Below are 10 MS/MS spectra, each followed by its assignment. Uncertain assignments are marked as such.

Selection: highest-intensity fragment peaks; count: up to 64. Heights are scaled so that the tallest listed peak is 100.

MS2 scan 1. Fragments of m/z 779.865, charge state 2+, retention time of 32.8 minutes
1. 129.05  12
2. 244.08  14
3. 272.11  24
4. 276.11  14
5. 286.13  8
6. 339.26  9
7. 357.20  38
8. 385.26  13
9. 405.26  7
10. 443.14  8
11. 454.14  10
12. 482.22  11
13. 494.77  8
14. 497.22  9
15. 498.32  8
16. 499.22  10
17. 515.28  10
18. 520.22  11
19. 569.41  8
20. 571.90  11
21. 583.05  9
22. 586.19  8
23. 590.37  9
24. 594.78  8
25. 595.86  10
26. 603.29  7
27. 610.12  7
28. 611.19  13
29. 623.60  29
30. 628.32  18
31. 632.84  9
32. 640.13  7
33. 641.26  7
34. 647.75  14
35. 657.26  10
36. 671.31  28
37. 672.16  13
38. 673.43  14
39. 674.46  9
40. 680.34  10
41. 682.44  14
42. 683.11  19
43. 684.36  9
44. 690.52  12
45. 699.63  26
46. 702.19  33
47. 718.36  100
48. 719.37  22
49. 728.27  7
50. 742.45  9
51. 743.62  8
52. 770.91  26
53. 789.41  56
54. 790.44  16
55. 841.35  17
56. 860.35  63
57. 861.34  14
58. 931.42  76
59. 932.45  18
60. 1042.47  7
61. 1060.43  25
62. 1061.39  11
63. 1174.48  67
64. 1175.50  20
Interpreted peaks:
| m/z | ion |
|---|---|
| 276.11 | y2 +EK |
| 405.26 | y3 +E |
| 520.22 | y4 +D |
| 718.36 | y6 +PT |
| 789.41 | y7 +A |
| 860.35 | y8 +A |
| 931.42 | y9 +A |
| 1060.43 | y10 +E |
| 1174.48 | y11 +N |
| 286.13 | b3 +LN[+0.9840]G |
| 385.26 | b4 +V |
| 499.22 | b5 +N |
| 628.32 | b6 +E |
| 841.35 | b9 +AAA |
| 129.05 | y1-18 |
| 603.29 | y5-18 |
| 1042.47 | y10-18 |
| 482.22 | b5-17 |
| 610.12 | b6-18 |
| 611.19 | b6-17 |
| 357.20 | a4 |
| 671.31 | a7 |
| 770.91 | prec-18(2+) |
| 719.37 | y6 isotope |
| 790.44 | y7 isotope |
| 861.34 | y8 isotope |
| 932.45 | y9 isotope |
| 1061.39 | y10 isotope |
| 1175.50 | y11 isotope |
Putative peptide: LN[+0.9840]GVNEAAAPTDEEK
Match confidence: confident

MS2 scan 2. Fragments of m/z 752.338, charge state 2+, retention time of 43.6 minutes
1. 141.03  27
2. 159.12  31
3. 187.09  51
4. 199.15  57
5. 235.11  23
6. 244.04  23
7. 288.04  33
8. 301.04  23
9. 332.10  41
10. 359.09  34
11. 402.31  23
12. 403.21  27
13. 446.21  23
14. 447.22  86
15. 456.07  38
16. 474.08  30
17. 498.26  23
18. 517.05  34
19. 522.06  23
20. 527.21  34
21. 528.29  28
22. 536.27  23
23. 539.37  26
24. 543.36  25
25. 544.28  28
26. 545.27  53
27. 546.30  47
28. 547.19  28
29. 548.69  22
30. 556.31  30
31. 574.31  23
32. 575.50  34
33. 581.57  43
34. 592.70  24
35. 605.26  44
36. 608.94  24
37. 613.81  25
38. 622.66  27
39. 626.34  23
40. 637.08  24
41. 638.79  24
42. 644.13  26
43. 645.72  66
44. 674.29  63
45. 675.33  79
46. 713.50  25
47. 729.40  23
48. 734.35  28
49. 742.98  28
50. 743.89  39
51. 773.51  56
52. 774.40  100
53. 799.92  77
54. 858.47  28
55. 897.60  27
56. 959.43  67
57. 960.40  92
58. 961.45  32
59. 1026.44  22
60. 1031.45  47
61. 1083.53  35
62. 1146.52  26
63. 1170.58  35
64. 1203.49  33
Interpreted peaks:
| m/z | ion |
|---|---|
| 332.10 | y3 +GQK |
| 447.22 | y4 +N[+0.9840] |
| 546.30 | y5 +V |
| 675.33 | y6 +E |
| 774.40 | y7 +V |
| 960.40 | y8 +W |
| 1031.45 | y9 +A |
| 1146.52 | y10 +D |
| 1203.49 | y11 +G |
| 187.09 | b2 +AD |
| 301.04 | b3 +N |
| 544.28 | b6 +GDA |
| 527.21 | b6-17 |
| 961.45 | y8 isotope |
Putative peptide: ADNGDAWVEVN[+0.9840]GQK
Match confidence: confident

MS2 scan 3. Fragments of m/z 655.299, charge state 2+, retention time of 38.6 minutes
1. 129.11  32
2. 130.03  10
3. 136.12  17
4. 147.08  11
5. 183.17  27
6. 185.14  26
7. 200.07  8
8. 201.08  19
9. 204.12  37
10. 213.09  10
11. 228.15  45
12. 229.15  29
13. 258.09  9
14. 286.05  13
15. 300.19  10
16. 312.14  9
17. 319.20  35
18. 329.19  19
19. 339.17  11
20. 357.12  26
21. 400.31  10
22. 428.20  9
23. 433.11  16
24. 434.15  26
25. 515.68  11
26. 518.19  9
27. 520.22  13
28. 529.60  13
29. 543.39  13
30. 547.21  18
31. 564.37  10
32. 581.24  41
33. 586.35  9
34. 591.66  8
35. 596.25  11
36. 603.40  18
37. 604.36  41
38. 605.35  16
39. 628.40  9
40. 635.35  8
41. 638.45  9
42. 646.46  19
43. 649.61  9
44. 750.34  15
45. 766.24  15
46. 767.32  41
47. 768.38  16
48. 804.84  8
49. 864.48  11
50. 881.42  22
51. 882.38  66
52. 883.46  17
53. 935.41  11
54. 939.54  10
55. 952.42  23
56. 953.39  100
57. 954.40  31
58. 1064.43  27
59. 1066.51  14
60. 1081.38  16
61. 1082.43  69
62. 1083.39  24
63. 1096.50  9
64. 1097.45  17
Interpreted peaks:
| m/z | ion |
|---|---|
| 147.08 | y1 +K |
| 204.12 | y2 +G |
| 319.20 | y3 +N[+0.9840] |
| 434.15 | y4 +D |
| 547.21 | y5 +L |
| 604.36 | y6 +G |
| 767.32 | y7 +Y |
| 882.38 | y8 +D |
| 953.39 | y9 +A |
| 1082.43 | y10 +E |
| 228.15 | b3 +AGV |
| 357.12 | b4 +E |
| 428.20 | b5 +A |
| 750.34 | y7-17 |
| 935.41 | y9-18 |
| 1064.43 | y10-18 |
| 339.17 | b4-18 |
| 200.07 | a3 |
| 329.19 | a4 |
| 129.11 | b2 or y1-18 |
| 646.46 | prec-18(2+) |
| 136.12 | Imm-Y |
| 605.35 | y6 isotope |
| 768.38 | y7 isotope |
| 883.46 | y8 isotope |
| 954.40 | y9 isotope |
| 1083.39 | y10 isotope |
Putative peptide: AGVEADYGLDN[+0.9840]GK
Match confidence: confident

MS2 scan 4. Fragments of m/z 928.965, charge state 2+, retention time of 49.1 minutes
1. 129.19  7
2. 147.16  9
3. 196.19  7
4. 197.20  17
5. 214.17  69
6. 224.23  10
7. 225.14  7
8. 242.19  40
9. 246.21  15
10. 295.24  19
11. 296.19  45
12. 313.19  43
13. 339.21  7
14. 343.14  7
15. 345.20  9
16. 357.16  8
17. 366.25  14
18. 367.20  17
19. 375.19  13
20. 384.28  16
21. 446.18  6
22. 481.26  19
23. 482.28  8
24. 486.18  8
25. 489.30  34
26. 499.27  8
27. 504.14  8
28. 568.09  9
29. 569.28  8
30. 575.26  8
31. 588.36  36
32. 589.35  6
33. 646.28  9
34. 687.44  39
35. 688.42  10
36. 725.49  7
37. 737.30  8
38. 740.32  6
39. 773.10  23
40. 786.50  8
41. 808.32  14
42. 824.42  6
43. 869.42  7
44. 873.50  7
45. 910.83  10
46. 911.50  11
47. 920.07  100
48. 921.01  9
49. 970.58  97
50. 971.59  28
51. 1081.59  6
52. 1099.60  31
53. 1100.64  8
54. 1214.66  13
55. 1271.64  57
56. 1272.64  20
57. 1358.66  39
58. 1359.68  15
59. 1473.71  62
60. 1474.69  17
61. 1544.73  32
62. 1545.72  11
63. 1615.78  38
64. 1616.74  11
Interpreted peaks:
| m/z | ion |
|---|---|
| 147.16 | y1 +K |
| 246.21 | y2 +V |
| 375.19 | y3 +E |
| 489.30 | y4 +N |
| 588.36 | y5 +V |
| 687.44 | y6 +V |
| 786.50 | y7 +V |
| 873.50 | y8 +S |
| 970.58 | y9 +P |
| 1099.60 | y10 +E |
| 1214.66 | y11 +D |
| 1271.64 | y12 +G |
| 1358.66 | y13 +S |
| 1473.71 | y14 +N[+0.9840] |
| 737.30 | y14(2+) |
| 1544.73 | y15 +A |
| 773.10 | y15(2+) |
| 1615.78 | y16 +A |
| 808.32 | y16(2+) |
| 242.19 | b2 +QI |
| 313.19 | b3 +A |
| 384.28 | b4 +A |
| 499.27 | b5 +N[+0.9840] |
| 129.19 | y1-18 |
| 357.16 | y3-18 |
| 1081.59 | y10-18 |
| 224.23 | b2-18 |
| 295.24 | b3-18 |
| 296.19 | b3-17 |
| 366.25 | b4-18 |
| 367.20 | b4-17 |
| 481.26 | b5-18 |
| 740.32 | b8-18 |
| 869.42 | b9-18 |
| 214.17 | a2 |
| 920.07 | prec-18(2+) |
| 589.35 | y5 isotope |
| 688.42 | y6 isotope |
| 971.59 | y9 isotope |
| 1100.64 | y10 isotope |
| 1272.64 | y12 isotope |
| 1359.68 | y13 isotope |
| 1474.69 | y14 isotope |
| 1545.72 | y15 isotope |
| 1616.74 | y16 isotope |
Putative peptide: QIAAN[+0.9840]SGDEPSVVVNEVK
Match confidence: confident

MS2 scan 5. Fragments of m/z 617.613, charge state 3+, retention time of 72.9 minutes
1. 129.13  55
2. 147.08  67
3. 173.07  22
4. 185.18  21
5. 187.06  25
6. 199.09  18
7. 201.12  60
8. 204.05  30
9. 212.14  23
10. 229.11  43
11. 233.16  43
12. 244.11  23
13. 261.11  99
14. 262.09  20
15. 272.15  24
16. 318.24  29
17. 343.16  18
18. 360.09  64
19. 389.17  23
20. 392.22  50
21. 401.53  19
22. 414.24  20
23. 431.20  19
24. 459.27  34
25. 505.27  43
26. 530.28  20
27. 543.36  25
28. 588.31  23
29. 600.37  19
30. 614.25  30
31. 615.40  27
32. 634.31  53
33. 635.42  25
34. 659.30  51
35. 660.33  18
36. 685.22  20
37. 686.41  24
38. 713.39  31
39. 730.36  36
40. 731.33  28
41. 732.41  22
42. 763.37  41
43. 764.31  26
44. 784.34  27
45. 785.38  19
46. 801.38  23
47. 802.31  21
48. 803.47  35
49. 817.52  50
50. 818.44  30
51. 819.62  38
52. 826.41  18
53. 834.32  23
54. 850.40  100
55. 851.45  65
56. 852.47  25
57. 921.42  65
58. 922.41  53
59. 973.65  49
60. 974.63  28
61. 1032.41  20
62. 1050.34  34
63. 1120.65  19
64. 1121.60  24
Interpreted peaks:
| m/z | ion |
|---|---|
| 147.08 | y1 +K |
| 261.11 | y2 +N |
| 392.22 | y3 +M |
| 505.27 | y4 +L |
| 634.31 | y5 +E |
| 763.37 | y6 +E |
| 850.40 | y7 +S |
| 921.42 | y8 +A |
| 1050.34 | y9 +E |
| 1121.60 | y10 +A |
| 229.11 | b2 +[+57.0215]-GN |
| 360.09 | b3 +M |
| 459.27 | b4 +V |
| 659.30 | b6 +EA |
| 801.38 | b8 +AA |
| 129.13 | y1-18 |
| 244.11 | y2-17 |
| 343.16 | b3-17 |
| 784.34 | b8-17 |
| 600.37 | b12-18(2+) |
| 201.12 | a2 |
| 431.20 | a4 |
| 730.36 | b7 or b14(2+) |
| 635.42 | y5 isotope |
| 660.33 | b6 isotope |
| 851.45 | y7 isotope |
Putative peptide: [+57.0215]-GNMVEAAAEASEELMNK
Match confidence: likely

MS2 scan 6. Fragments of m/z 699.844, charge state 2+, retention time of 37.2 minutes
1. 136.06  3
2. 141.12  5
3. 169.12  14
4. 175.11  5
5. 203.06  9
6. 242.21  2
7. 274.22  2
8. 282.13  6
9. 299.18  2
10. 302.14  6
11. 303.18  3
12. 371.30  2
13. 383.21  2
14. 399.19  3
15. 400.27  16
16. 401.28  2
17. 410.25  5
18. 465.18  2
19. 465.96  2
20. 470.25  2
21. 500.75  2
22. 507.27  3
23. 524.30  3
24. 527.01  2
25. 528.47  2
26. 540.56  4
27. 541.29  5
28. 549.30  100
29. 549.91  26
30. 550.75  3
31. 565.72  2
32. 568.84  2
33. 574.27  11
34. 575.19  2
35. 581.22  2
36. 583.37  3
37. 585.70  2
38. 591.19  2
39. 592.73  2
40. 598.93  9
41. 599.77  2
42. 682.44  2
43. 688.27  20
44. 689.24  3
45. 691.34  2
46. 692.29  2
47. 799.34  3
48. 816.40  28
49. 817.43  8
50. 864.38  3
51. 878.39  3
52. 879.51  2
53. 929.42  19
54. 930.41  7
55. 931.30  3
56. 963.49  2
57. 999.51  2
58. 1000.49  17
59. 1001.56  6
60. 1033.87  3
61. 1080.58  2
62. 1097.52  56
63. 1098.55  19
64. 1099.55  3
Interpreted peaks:
| m/z | ion |
|---|---|
| 303.18 | y2 +QR |
| 400.27 | y3 +P |
| 574.27 | y4 +C[+71.0371] |
| 688.27 | y5 +N |
| 816.40 | y6 +Q |
| 929.42 | y7 +L |
| 465.18 | y7(2+) |
| 1000.49 | y8 +A |
| 500.75 | y8(2+) |
| 1097.52 | y9 +P |
| 549.30 | y9(2+) |
| 598.93 | y10(2+) +V |
| 203.06 | b2 +SD |
| 302.14 | b3 +V |
| 399.19 | b4 +P |
| 470.25 | b5 +A |
| 583.37 | b6 +L |
| 999.51 | b9 +QNC[+71.0371] |
| 799.34 | y6-17 |
| 401.28 | y3 isotope |
| 575.19 | y4 isotope |
| 689.24 | y5 isotope |
| 817.43 | y6 isotope |
| 930.41 | y7 isotope |
| 1001.56 | y8 isotope |
| 1098.55 | y9 isotope |
Putative peptide: SDVPALQNC[+71.0371]PQR
Match confidence: probable

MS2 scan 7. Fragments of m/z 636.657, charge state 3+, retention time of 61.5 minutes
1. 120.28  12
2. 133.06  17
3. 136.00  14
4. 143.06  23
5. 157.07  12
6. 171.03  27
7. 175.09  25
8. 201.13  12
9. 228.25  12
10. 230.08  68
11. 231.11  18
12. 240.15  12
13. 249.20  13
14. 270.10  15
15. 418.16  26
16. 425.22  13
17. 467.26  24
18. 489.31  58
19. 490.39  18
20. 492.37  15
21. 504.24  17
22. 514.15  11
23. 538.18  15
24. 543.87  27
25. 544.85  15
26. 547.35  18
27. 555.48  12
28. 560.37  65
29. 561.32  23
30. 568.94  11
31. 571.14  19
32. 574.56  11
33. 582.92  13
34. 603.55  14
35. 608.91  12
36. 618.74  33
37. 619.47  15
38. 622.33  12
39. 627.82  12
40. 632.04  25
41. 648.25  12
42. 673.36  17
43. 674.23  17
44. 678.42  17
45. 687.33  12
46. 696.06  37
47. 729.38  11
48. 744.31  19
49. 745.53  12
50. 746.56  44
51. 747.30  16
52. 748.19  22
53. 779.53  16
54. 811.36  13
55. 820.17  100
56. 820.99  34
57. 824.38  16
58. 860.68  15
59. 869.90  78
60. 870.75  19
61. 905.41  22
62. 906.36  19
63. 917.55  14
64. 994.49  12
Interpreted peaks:
| m/z | ion |
|---|---|
| 175.09 | y1 +R |
| 418.16 | y4 +GAD |
| 489.31 | y5 +A |
| 560.37 | y6 +A |
| 673.36 | y7 +L |
| 744.31 | y8 +A |
| 603.55 | y13(2+) |
| 632.04 | y14(2+) +G |
| 696.06 | y15(2+) +Q |
| 746.56 | y16(2+) +T |
| 820.17 | y17(2+) +F |
| 869.90 | y18(2+) +V |
| 905.41 | y19(2+) +A |
| 171.03 | b2 +VA |
| 270.10 | b3 +V |
| 547.35 | b11(2+) |
| 582.92 | b12(2+) +A |
| 618.74 | b13(2+) +A |
| 157.07 | y1-18 |
| 143.06 | a2 |
| 490.39 | y5 isotope |
| 561.32 | y6 isotope |
Putative peptide: VAVFTQGPAAEAALAAGADR with a sodium ion in place of a proton (+21.982 Da) (unlocalised)
Match confidence: probable

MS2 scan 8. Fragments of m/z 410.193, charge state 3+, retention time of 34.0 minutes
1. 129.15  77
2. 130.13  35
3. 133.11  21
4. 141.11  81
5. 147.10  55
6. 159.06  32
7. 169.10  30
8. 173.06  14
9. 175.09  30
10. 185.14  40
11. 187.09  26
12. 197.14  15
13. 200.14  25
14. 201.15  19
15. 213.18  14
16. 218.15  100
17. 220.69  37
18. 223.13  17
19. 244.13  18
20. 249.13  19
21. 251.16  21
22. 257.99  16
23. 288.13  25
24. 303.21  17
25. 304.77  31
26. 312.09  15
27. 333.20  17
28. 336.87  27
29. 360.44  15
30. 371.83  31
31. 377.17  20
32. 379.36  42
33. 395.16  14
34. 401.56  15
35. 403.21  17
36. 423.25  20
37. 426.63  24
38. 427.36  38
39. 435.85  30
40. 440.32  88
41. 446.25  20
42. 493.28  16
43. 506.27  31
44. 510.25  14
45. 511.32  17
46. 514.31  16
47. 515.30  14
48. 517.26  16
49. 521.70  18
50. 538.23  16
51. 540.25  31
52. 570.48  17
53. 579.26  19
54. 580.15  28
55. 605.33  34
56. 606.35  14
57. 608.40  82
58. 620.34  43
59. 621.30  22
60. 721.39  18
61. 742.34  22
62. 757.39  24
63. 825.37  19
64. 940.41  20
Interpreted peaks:
| m/z | ion |
|---|---|
| 147.10 | y1 +K |
| 218.15 | y2 +A |
| 333.20 | y3 +D |
| 446.25 | y4 +L |
| 620.34 | y5 +C[+71.0371] |
| 757.39 | y6 +H |
| 379.36 | y6(2+) |
| 435.85 | y7(2+) +L |
| 493.28 | y8(2+) +D |
| 521.70 | y9(2+) +G |
| 579.26 | y10(2+) +D |
| 187.09 | b2 +AD |
| 244.13 | b3 +G |
| 506.27 | b9(2+) |
| 129.15 | y1-18 |
| 200.14 | y2-18 |
| 169.10 | b2-18 |
| 159.06 | a2 |
| 621.30 | y5 isotope |
Putative peptide: ADGDLHC[+71.0371]LDAK
Match confidence: likely

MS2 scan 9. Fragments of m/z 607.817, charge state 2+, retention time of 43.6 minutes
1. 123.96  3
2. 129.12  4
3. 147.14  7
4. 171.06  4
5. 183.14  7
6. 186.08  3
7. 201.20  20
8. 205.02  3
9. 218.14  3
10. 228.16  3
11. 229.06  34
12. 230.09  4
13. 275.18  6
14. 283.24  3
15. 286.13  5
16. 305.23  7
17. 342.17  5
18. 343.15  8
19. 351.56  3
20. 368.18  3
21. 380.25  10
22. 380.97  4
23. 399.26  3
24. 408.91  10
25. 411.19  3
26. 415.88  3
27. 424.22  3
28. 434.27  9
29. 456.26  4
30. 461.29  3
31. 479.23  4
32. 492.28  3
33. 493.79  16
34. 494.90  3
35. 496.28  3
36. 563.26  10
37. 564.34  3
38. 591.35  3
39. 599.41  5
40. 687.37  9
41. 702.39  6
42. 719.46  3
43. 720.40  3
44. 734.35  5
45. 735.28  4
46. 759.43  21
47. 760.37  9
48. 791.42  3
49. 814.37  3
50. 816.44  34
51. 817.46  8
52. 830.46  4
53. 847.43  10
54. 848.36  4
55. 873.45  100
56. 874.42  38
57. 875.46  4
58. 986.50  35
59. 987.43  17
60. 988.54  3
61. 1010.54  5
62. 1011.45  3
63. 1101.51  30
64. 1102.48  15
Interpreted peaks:
| m/z | ion |
|---|---|
| 147.14 | y1 +K |
| 218.14 | y2 +A |
| 305.23 | y3 +S |
| 434.27 | y4 +E |
| 563.26 | y5 +E |
| 759.43 | y7 +PV |
| 380.25 | y7(2+) |
| 816.44 | y8 +G |
| 408.91 | y8(2+) |
| 873.45 | y9 +G |
| 986.50 | y10 +I |
| 493.79 | y10(2+) |
| 1101.51 | y11 +D |
| 229.06 | b2 +ID |
| 342.17 | b3 +I |
| 399.26 | b4 +G |
| 456.26 | b5 +G |
| 129.12 | y1-18 |
| 201.20 | a2 or y2-17 |
| 564.34 | y5 isotope |
| 760.37 | y7 isotope |
| 817.46 | y8 isotope |
| 874.42 | y9 isotope |
| 987.43 | y10 isotope |
| 1102.48 | y11 isotope |
Putative peptide: IDIGGPVEESAK
Match confidence: confident

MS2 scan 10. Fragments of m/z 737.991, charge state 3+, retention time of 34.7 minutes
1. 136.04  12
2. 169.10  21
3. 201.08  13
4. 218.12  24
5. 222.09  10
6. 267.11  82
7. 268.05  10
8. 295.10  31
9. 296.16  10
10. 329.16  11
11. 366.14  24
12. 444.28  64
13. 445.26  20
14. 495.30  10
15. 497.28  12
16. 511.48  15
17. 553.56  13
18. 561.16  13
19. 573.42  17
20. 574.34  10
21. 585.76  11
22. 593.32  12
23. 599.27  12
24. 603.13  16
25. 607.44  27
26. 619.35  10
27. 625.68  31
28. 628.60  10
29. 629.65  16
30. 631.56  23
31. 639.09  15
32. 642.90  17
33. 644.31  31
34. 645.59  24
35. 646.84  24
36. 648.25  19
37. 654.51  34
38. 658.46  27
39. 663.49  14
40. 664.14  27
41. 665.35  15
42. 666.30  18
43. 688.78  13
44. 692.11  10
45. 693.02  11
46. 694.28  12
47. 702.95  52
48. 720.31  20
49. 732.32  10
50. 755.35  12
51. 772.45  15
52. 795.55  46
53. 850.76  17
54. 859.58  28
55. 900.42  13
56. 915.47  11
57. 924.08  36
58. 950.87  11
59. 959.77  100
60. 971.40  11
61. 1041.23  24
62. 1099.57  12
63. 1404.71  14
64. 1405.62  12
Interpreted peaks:
| m/z | ion |
|---|---|
| 218.12 | y2 +AK |
| 444.28 | y4 +PE |
| 573.42 | y5 +E |
| 644.31 | y6 +A |
| 772.45 | y7 +Q |
| 900.42 | y8 +Q |
| 971.40 | y9 +A |
| 1099.57 | y11 +GA |
| 654.51 | y13(2+) +AD[+21.9819] |
| 1404.71 | y14 +P |
| 702.95 | y14(2+) |
| 795.55 | y16(2+) +GQ |
| 859.58 | y17(2+) +Q |
| 924.08 | y18(2+) +E |
| 959.77 | y19(2+) +A |
| 1041.23 | y20(2+) +Y |
| 295.10 | b2 +MY |
| 366.14 | b3 +A |
| 495.30 | b4 +E |
| 585.76 | b11(2+) |
| 201.08 | y2-17 |
| 329.16 | y3-18 |
| 755.35 | y7-17 |
| 267.11 | a2 |
| 732.32 | prec-18(3+) |
| 136.04 | Imm-Y |
| 445.26 | y4 isotope |
| 1405.62 | y14 isotope |
Putative peptide: MYAEQGQPADGAAQQAEPEAK + a sodium ion in place of a proton (+21.982 Da) (site open)
Match confidence: probable

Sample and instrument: Proteins were digested with trypsin. Tandem mass spectra were obtained on Orbitrap Fusion by means of HCD fragmentation. Fragment tolerance: 0.5 m/z.